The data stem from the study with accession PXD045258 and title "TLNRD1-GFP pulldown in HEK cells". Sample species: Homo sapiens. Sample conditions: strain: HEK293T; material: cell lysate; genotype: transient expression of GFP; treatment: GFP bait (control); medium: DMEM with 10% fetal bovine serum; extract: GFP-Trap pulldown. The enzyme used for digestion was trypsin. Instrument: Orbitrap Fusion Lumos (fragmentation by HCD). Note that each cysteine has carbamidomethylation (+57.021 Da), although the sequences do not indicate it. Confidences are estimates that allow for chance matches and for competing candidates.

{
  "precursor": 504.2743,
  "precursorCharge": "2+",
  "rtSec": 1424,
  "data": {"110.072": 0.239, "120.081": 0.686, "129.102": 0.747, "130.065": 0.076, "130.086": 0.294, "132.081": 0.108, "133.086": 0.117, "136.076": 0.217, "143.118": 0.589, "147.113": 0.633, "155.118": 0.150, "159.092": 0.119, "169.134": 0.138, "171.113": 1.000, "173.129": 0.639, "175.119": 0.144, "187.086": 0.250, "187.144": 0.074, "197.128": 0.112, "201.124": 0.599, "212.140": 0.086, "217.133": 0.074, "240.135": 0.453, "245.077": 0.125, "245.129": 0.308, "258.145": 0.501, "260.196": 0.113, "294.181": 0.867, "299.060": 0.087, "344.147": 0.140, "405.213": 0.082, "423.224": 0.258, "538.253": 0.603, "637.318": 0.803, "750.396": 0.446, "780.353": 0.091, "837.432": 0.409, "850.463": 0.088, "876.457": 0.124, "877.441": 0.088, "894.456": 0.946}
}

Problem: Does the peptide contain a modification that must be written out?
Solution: No, nothing to report.

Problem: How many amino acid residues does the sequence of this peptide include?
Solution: Its length is 9 residues.

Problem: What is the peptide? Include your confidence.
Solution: LGSLVDEFK
ID confidence: 99%

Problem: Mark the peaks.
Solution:
mz,ion
120.081,imm(F)
129.102,y1-H2O
130.086,y1-NH3
143.118,a2
147.113,y1
171.113,b2
173.129,int(SL-CO)
201.124,int(SL)
240.135,b3-H2O
245.077,int(DE)
258.145,b3
294.181,y2
344.147,int(VDE)
405.213,y3-H2O
423.224,y3
538.253,y4
637.318,y5
750.396,y6
837.432,y7
894.456,y8